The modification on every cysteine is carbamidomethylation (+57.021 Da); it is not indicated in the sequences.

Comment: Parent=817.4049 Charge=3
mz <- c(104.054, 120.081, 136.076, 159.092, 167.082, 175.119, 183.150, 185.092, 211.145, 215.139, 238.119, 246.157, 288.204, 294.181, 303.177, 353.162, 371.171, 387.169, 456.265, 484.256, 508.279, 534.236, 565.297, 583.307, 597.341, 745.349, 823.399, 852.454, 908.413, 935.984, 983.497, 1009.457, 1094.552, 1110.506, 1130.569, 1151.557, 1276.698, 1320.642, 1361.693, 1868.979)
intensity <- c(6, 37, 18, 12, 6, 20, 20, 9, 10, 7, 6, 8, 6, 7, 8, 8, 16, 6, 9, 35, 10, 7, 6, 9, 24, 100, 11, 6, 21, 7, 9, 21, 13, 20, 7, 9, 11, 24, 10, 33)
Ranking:
1) PSWLIPSAMFPLTTYPSEEQR 0.99
Molecular formula: C113H168N26O33S
Share of listed intensity explained: 75%
Cleavages seen: 13 of 20
Protein: Coatomer subunit alpha (Tb04.5D20.570, Q57UT0)
Protein positions: 945-965
Precursor neutral mass: 2449.193 Da
Order taken from the database: P1-S2, P6-A8, P11-L12, P16-E19
Fragment assignments:
104.054 → M immonium
120.081 → F immonium
136.076 → Y immonium
159.092 → W immonium
167.082 → b(2)-H2O
175.119 → y(1)
183.150 → internal IP-CO
185.092 → b(2)
211.145 → internal IP
215.139 → internal LT
303.177 → y(2)
353.162 → b(3)-H2O
371.171 → b(3)
387.169 → internal PSAM
484.256 → b(4)
534.236 → internal PSAMF
597.341 → b(5)
745.349 → y(6)
852.454 → b(8)
908.413 → y(7)
983.497 → b(9)
1009.457 → y(8)
1110.506 → y(9)
1130.569 → b(10)
1320.642 → y(11)

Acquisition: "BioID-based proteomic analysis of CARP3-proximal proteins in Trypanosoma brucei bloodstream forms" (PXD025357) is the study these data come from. The sample was sourced from Trypanosoma brucei. Experimental condition: material: cells; time: bloodstream form. Protease: trypsin. The experiment used Q Exactive as its mass spectrometer. Peaks come from MaxQuant's processed lists, in which most multiply charged fragments are given as 1+.